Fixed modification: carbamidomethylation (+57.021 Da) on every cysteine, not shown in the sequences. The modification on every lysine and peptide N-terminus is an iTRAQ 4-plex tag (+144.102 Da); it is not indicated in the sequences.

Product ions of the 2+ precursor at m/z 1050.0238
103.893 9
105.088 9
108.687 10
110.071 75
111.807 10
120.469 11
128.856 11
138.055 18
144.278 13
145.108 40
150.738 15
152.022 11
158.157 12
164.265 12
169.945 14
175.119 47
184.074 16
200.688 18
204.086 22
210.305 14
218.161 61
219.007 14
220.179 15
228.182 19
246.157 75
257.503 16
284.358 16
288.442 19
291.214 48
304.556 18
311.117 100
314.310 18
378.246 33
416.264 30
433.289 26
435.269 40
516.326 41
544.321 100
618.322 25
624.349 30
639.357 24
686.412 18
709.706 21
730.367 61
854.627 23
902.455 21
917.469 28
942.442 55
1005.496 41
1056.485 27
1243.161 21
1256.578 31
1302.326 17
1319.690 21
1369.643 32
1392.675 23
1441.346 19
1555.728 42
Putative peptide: TLGQWIAENPDCLGSK with a sodium ion in place of a proton (+21.982 Da) (unlocalised) (fairly high)
From protein: Mannose-6-phosphate isomerase (Mpi, Q924M7)
Taxon: Mus musculus
Observed mass: 2098.033 Da
Identified fragments: intact tag (145.108), a1 (218.161), b1 (246.157), y1 (291.214), y2 (378.246), b3 (416.264), y3 (435.269), a4 (516.326), b4 (544.321), y7 (942.442), y8 (1056.485), y11 (1369.643), y12 (1555.728)

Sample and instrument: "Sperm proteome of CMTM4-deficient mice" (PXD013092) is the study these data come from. This sample is of Mus musculus origin. Recorded for this sample: material: sperm; itraq mix: Cmtm4 knockout and wild type. The digestion used trypsin. The experiment used Q Exactive as its mass spectrometer.